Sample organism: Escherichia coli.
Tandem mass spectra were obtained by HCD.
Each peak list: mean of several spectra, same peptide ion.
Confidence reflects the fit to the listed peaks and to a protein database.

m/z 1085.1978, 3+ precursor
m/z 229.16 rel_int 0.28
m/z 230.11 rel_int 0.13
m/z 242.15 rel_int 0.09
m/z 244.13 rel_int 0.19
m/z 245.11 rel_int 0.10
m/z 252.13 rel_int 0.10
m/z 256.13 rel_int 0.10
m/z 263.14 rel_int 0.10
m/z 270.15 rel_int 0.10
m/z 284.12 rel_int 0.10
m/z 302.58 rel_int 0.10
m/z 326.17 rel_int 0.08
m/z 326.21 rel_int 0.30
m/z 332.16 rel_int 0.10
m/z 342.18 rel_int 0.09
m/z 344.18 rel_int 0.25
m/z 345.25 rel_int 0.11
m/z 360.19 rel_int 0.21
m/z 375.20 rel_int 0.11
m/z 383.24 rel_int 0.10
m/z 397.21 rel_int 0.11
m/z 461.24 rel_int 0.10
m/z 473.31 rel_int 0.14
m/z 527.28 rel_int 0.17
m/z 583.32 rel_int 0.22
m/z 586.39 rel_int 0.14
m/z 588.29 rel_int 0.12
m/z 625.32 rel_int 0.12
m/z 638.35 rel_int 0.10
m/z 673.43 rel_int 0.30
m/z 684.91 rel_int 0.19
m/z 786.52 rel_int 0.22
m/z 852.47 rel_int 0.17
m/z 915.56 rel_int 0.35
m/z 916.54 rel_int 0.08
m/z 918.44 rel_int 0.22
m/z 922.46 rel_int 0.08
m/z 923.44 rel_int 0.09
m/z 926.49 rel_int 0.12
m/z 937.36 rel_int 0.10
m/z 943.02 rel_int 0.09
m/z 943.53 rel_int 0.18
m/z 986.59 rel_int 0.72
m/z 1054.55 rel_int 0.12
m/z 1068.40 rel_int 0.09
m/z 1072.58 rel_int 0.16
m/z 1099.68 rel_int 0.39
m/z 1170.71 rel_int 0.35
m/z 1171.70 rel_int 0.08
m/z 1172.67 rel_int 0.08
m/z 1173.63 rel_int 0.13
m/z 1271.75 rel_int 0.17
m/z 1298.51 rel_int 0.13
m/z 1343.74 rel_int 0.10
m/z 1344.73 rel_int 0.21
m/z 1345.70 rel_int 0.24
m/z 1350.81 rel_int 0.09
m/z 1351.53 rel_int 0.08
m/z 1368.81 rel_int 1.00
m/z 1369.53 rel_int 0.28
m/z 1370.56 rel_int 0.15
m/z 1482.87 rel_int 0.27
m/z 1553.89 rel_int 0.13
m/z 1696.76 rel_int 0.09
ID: TTAAAC[Glutathione]LMTEAPSFANPTALAELSIQVVK
Certainty: secure, 99%
Runners-up: none close
Elemental formula: C139H229N35O48S3
Theoretical neutral mass: 3252.5716 Da
Share of listed intensity explained: 60%
From protein: Aspartate--tRNA ligase (aspS, P21889)
Location: 557-585
Taxon: Escherichia coli
Residues the ladder does not order: T1-L7, T9-E10, P12-F14, V27-K29
Annotated peaks:
  229.16 y2-NH3
  242.15 internal IQ
  244.13 internal TAA
  252.13 internal PTA-H2O
  256.13 b3-H2O
  270.15 internal PTA
  332.16 internal PSF
  345.25 y3
  473.31 y4
  586.39 y5
  673.43 y6
  684.91 y13++
  786.52 y7
  915.56 y8
  937.36 b7
  943.02 y18++
  943.53 y18++ iso1
  986.59 y9
  1068.40 b8
  1099.68 y10
  1170.71 y11
  1171.70 y11 iso1
  1271.75 y12
  1298.51 b10
  1350.81 y13-H2O
  1351.53 b11-H2O
  1368.81 y13
  1369.53 b11
  1370.56 b11 iso1
  1482.87 y14
  1553.89 y15